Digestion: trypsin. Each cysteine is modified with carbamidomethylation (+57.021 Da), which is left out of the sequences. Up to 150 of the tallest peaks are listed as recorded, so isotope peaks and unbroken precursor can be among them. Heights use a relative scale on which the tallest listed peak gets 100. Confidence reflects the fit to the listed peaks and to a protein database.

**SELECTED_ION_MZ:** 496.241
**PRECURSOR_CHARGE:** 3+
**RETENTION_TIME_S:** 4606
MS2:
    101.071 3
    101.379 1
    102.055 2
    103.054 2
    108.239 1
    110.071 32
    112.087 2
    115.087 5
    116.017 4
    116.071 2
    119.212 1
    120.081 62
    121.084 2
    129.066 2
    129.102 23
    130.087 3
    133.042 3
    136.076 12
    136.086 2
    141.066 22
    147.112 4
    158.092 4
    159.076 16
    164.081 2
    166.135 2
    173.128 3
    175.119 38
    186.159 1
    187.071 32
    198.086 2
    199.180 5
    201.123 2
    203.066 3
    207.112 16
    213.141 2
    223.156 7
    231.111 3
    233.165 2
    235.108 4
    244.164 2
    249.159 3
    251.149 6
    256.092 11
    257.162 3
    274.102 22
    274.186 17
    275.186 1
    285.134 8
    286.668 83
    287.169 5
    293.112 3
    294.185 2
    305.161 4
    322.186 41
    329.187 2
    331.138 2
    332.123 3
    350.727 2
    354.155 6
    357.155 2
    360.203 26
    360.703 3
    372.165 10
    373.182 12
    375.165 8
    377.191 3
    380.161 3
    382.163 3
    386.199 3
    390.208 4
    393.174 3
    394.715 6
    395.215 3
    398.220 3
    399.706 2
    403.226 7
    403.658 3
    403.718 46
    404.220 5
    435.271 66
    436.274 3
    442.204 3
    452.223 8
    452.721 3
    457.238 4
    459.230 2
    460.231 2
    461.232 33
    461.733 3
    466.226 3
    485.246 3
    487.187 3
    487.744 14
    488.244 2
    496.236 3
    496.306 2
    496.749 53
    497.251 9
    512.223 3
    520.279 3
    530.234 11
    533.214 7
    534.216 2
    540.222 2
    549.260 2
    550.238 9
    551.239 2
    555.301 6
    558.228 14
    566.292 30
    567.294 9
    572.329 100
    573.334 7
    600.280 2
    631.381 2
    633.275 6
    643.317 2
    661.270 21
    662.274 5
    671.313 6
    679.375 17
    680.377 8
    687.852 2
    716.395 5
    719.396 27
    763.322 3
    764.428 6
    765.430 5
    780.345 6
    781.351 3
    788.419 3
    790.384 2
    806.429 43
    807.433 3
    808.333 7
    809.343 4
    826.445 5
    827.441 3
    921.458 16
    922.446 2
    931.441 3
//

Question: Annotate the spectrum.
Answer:
- 175.12: y1+
- 274.19: y2+
- 403.23: y3+
- 566.29: y4+
- 679.38: y5+
- 826.45: y6+
- 373.18: b3+
- 533.21: b4+
- 661.27: b5+
- 331.14: b5++
- 808.33: b6+
- 158.09: y1-NH3+
- 257.16: y2-NH3+
- 386.20: y3-NH3+
- 549.26: y4-NH3+
- 633.28: a5+
- 780.35: a6+
- 101.07: immonium Q
- 102.06: immonium E
- 112.09: immonium R-NH3
- 120.08: immonium F
- 133.04: immonium C(cam)
- 136.08: immonium Y
- 121.08: immonium F iso1
- 534.22: b4+ iso1
- 567.29: y4+ iso1
- 662.27: b5+ iso1
- 680.38: y5+ iso1
- 781.35: a6+ iso1
- 809.34: b6+ iso1
- 827.44: y6+ iso1

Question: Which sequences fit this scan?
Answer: RTDCQFLYEVR (confidence 0.99)
Probably co-isolated: ADSFHIFR (2+), giving b2+ 187.07, b3+ 274.10, y2+ 322.19, y3+ 435.27, b5+ 558.23, y4+ 572.33, b6+ 671.31, y5+ 719.40, y6+ 806.43, y7+ 921.46